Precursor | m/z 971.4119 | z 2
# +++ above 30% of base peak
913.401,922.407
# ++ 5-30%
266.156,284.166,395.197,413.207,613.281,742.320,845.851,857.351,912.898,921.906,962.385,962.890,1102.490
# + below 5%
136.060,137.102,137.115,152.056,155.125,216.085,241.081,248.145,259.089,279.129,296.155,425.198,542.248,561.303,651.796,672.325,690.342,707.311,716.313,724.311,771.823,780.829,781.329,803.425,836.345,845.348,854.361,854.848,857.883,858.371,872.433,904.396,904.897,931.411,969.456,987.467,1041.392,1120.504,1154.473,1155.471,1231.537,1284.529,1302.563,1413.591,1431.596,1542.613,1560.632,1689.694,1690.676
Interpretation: ER[+10.0083]EK[+8.0142]EIS[+79.9663]DDEAEEEK[+8.0142]
Confidence: near certain, 99%
Not ruled out: none close
Modifications: a heavy SILAC label on R2, a heavy SILAC label on K4, phosphorylation on S7 and a heavy SILAC label on K15
Formula: C55[13C]18H119N12[15N]8O38P
Calculated monoisotopic mass: 1940.8098 Da
Error: -0.3 ppm
Share of listed intensity explained: 69%
Cleavages seen: 12 of 14
From protein: Heat shock protein HSP 90-beta (HSP90AB1, P08238)
Position in protein: 220-234
Protein's organism: Homo sapiens
Peak annotations: 137.115: y_1-H2O | 155.125: y_1 | 241.081: internal-EE-H2O | 259.089: internal-EE | 266.156: y_2-H2O | 279.129: b_2-NH3 | 284.166: y_2 | 296.155: b_2 | 395.197: y_3-H2O | 413.207: y_3 | 425.198: b_3 | 542.248: y_4 | 561.303: b_4 | 613.281: y_5 | 651.796: b_11-H3PO4++ | 690.342: b_5 | 716.313: b_12-H3PO4++ | 724.311: y_6-H2O | 742.320: y_6 | 780.829: b_13-H3PO4++ | 781.329: b_13-H3PO4++ isotope | 803.425: b_6 | 845.348: b_14-H3PO4++ | 845.851: b_14-H3PO4++ isotope | 857.351: y_7 | 857.883: y_14-H3PO4++ | 858.371: y_14-H3PO4++ isotope | 922.407: prec-H3PO4++ | 962.385: prec-H2O++ | 962.890: prec-NH3++ | 987.467: b_8-H3PO4 | 1041.392: y_9-H3PO4 | 1102.490: b_9-H3PO4 | 1154.473: y_10-H3PO4 | 1231.537: b_10-H3PO4 | 1302.563: b_11-H3PO4 | 1689.694: b_14-H3PO4 | 1690.676: b_14-H3PO4 isotope

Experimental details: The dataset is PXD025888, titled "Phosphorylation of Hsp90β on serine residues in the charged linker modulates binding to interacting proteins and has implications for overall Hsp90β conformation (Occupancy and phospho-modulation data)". Species sampled: Homo sapiens. MS instrument: Orbitrap Fusion.